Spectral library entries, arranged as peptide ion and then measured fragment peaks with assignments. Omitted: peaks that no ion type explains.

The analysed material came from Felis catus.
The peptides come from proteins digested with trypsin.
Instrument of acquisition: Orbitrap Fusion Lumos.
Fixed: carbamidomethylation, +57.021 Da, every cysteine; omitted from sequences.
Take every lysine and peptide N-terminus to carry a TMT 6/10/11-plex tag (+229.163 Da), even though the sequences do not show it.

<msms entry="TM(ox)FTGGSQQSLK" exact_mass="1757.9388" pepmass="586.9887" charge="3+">
<mzs>101.071 120.081 230.170 343.726 376.276 478.255 489.361 576.393 597.331 625.319 687.425 704.452 726.372 776.411 783.394 840.416 927.442</mzs>
<intensities>13 12 30 12 72 29 55 100 12 18 13 32 16 21 18 20 26</intensities>
<ann>"imm Q" "imm F" "intact tag" "y4-H2O++" "y1" "b2" "y2" "y3" "a3" "b3" "y4-NH3" "y4" "b4" "b6-CH4SO" "b5" "b6" "b7"</ann>
</msms>
Match confidence: 0.99

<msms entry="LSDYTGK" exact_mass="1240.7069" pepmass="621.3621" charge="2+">
<mzs>136.076 230.170 315.260 343.255 376.276 402.292 430.287 433.298 527.304 534.346 545.314 612.356 680.382 697.409 708.378 781.432 791.418 794.426 795.415 809.426 812.437 866.445 899.468</mzs>
<intensities>6 100 26 24 13 3 12 24 3 21 72 11 5 52 13 4 2 3 2 13 15 7 43</intensities>
<ann>"imm Y" "intact tag" "a1" "b1" "y1" "a2" "b2" "y2" "b3-H2O" "y3" "b3" "parent-H2O++" "y4-NH3" "y4" "b4" "a5" "b5-H2O" "y5-H2O" "y5-NH3" "b5" "y5" "b6" "y6"</ann>
</msms>
Match confidence: 0.99

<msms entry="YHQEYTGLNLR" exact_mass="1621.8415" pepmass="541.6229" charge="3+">
<mzs>101.071 102.055 110.071 112.087 136.076 158.093 175.119 200.140 228.135 230.171 240.099 258.109 265.119 265.650 271.177 285.156 288.203 329.680 365.240 385.221 385.688 393.235 394.202 402.247 502.299 515.331 517.254 530.294 535.947 538.285 546.256 554.768 572.354 630.358 656.374 658.353 673.401 759.401 787.395 818.452 836.464 947.495 965.506 1076.540 1093.563</mzs>
<intensities>20 4 19 4 23 6 20 4 6 34 4 6 4 18 6 5 4 63 17 9 20 60 42 11 25 8 5 100 7 4 4 4 58 4 4 12 69 4 12 5 59 6 29 6 6</intensities>
<ann>"imm Q" "imm E" "imm H" "imm R-NH3" "imm Y" "y1-NH3" "y1" "int(LN-CO)" "int(LN)" "intact tag" "int(QE-H2O)" "int(QE)" "int(YT)" "b2++" "y2-NH3" "int(GLN)" "y2" "b3++" "a1" "y3-NH3" "b4-NH3++" "b1" "b4++" "y3" "a2" "y4" "b6-H2O++" "b2" "parent-NH3+++" "y9-H2O++" "b7-NH3++" "b7++" "y5" "a3" "y6-NH3" "b3" "y6" "a4" "b4" "y7-H2O" "y7" "y8-H2O" "y8" "y9-NH3" "y9"</ann>
</msms>
Match confidence: 0.99

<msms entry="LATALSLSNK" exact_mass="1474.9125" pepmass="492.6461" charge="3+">
<mzs>230.170 343.255 376.276 414.292 473.293 487.344 490.319 497.329 515.340 558.381 560.325 568.366 577.351 586.377 671.466 690.435 699.460 758.497 768.482 777.467 786.492</mzs>
<intensities>100 6 16 7 6 3 21 7 22 5 3 6 44 47 3 6 19 2 25 5 17</intensities>
<ann>"intact tag" "b1" "y1" "b2" "y2-NH3" "a3" "y2" "b3-H2O" "b3" "a4" "y3-NH3" "b4-H2O" "y3" "b4" "a5" "y4" "b5" "a6" "b6-H2O" "y5" "b6"</ann>
</msms>
Match confidence: 0.99